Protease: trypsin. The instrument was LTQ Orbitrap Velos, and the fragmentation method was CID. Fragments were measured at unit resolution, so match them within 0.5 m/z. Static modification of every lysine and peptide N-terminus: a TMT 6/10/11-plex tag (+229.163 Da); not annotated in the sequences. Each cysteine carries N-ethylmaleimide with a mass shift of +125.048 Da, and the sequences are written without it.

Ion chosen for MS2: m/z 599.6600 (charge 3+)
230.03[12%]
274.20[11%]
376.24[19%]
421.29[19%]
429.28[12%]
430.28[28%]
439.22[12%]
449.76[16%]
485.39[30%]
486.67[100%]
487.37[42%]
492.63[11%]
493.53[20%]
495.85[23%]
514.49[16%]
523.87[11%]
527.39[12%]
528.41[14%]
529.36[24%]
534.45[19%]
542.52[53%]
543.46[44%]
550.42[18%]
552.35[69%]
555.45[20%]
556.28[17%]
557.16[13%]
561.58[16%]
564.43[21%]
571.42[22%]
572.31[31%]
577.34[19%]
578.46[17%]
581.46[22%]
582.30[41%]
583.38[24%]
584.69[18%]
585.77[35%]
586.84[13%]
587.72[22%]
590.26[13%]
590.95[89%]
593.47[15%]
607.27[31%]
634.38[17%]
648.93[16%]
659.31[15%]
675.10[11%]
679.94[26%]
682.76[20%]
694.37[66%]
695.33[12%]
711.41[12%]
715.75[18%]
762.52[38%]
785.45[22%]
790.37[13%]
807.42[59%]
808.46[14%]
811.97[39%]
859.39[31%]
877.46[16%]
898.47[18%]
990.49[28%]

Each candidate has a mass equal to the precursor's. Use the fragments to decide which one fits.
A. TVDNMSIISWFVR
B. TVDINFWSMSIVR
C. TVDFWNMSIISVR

Answer: A (TVDNMSIISWFVR).

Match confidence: firm, 99%
Identified fragments:
y2	274.20
y3	421.29
b2	430.28
b6++	439.22
b7-H2O++	486.67
b8++	552.35
y4-NH3	590.26
y4	607.27
b4	659.31
b10-H2O++	679.94
y5	694.37
y5 isotope	695.33
b11++	762.52
b5	790.37
y6	807.42
y6 isotope	808.46
b12++	811.97
b6	877.46
b7	990.49